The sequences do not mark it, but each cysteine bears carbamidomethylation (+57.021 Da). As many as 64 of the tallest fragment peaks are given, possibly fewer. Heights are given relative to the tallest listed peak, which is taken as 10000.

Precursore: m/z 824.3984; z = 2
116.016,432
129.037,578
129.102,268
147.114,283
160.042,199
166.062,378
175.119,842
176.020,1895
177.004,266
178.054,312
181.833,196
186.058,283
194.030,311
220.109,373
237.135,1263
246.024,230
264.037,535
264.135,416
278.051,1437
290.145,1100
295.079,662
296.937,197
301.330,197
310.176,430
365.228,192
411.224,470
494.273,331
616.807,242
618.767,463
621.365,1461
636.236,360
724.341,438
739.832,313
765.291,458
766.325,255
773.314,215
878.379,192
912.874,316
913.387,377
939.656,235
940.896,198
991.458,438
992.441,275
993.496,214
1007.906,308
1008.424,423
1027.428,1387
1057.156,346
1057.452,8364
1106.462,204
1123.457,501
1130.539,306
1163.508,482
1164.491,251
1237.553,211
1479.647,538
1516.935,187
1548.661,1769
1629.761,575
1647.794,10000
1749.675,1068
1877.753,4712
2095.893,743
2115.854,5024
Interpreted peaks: y1-H2O = 129.102, y1 = 147.114, y2 = 310.176, y3 = 411.224, y5 = 621.365, y12^2+ = 724.341, b7-NH3 = 766.325, y8 = 993.496, b9 = 1027.428, b10-H2O = 1106.462, y9 = 1130.539, b11 = 1237.553, precursor = 1647.794
Top hit: LSSETHQEDPITYK (likely, 80%)
Precursor neutral mass: 1646.782 Da

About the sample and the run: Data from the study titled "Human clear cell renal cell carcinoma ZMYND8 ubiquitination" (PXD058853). Origin (species): Homo sapiens. The study asks how the ubiquitin ligase adaptor SPOP modifies ZMYND8 in clear cell renal cell carcinoma and drives mTOR inhibitor resistance. For this dataset, tagged ZMYND8 was co-expressed with ubiquitin and SPOP in 293T cells and immunopurified (anti-HA or anti-Flag) to map ubiquitination sites. Proteolysis: trypsin. Instrument of acquisition: LTQ Orbitrap Elite. The peak lists were processed by MaxQuant, which moves fragments of known charge to their 1+ m/z.